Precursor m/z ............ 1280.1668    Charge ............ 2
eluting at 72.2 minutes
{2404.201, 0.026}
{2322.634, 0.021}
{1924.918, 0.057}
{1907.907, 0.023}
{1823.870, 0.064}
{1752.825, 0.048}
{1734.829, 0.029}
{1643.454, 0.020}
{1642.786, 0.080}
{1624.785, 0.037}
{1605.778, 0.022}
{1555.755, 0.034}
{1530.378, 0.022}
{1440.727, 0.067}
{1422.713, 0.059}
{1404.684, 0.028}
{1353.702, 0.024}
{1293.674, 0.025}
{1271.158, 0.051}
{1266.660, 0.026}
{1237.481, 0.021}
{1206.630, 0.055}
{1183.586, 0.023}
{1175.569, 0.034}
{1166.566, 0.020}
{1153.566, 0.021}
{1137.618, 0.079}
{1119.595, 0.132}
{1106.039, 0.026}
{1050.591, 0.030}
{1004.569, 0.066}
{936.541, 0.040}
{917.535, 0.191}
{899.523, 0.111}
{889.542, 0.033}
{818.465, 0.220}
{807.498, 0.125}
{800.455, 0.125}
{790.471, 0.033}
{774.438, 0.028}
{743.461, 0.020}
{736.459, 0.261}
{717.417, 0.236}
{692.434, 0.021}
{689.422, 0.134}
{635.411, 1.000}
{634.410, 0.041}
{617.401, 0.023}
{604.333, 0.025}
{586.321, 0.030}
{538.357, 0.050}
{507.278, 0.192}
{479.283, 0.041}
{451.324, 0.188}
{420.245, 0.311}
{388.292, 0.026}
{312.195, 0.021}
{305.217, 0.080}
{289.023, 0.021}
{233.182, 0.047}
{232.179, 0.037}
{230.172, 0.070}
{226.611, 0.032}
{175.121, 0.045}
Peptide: [TMTpro]-DSPITVSDSSESNEATPSK[TMTpro] (high, 99%)
PTMs: a TMTpro tag on the N-terminus and a TMTpro tag on K19; Elemental formula: C94[13C]14H177N23[15N]4O43; Mass error: +13.5 ppm; Matched intensity: 87%; Organism: Mus musculus; Neutral mass: 2558.319 Da; Order taken from the database: none
Labelled peaks: 305.217: tag ion, 312.195: PIT internal, 420.245: b1, 451.324: y1, 479.283: a2, 507.278: b2, 538.357: y2, 586.321: b3-H2O, 604.333: b3, 617.401: y3-H2O, 635.411: y3, 689.422: a4, 717.417: b4, 736.459: y4, 790.471: y5-NH3, 800.455: b5-H2O, 807.498: y5, 818.465: b5, 889.542: a6, 899.523: b6-H2O, 917.535: b6, 936.541: y6, 1004.569: b7, 1050.591: y7, 1119.595: b8, 1137.618: y8, 1206.630: b9, 1266.660: y9, 1271.158: p-H2O²⁺, 1353.702: y10, 1404.684: b11-H2O, 1422.713: b11, 1440.727: y11, 1555.755: y12, 1605.778: b13-H2O, 1624.785: y13-H2O, 1642.786: y13, 1734.829: b14-H2O, 1752.825: b14, 1823.870: b15, 1924.918: b16

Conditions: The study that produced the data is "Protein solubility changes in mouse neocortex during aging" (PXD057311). This one is from Mus musculus. Cleavage enzyme: trypsin. Setup: Orbitrap Exploris 480, HCD.